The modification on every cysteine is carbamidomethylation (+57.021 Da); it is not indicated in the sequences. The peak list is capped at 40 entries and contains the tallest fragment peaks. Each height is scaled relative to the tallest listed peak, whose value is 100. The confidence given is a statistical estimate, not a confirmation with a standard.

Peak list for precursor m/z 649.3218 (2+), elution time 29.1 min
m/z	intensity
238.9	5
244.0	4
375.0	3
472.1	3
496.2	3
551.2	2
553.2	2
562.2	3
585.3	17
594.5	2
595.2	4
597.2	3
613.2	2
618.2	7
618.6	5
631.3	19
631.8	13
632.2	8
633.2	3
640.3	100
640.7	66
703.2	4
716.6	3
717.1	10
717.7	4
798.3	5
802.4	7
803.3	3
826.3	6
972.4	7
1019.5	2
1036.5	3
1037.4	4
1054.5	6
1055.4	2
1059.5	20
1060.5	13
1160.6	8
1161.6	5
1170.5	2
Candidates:
#1 HTSGIVCAPMPK (prob. 99%)
Calculated monoisotopic mass: 1296.6319 Da
Explained intensity: 53%
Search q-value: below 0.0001
Observed mass: 1296.629 Da
Assignments:
- 238.9: b2
- 244.0: y2
- 375.0: y3
- 472.1: y4
- 496.2: b5
- 595.2: b6
- 640.3: parent-18^2
- 703.2: y6
- 802.4: y7
- 803.3: y7 13C
- 826.3: b8
- 972.4: y9
- 1036.5: b10-18
- 1054.5: b10
- 1055.4: b10 13C
- 1059.5: y10
- 1060.5: y10 13C
- 1160.6: y11
- 1161.6: y11 13C

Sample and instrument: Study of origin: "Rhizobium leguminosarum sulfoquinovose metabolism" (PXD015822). Organism: Rhizobium cf. leguminosarum. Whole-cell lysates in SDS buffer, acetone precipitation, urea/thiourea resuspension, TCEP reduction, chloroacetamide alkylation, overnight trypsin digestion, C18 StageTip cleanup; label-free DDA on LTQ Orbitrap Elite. Experimental condition: material: whole cell lysate; treatment: sulfoquinovose. For digestion, trypsin was used. Fragmentation by CID; spectra measured on LTQ Orbitrap Elite. Expect fragment mass errors of up to 0.5 m/z.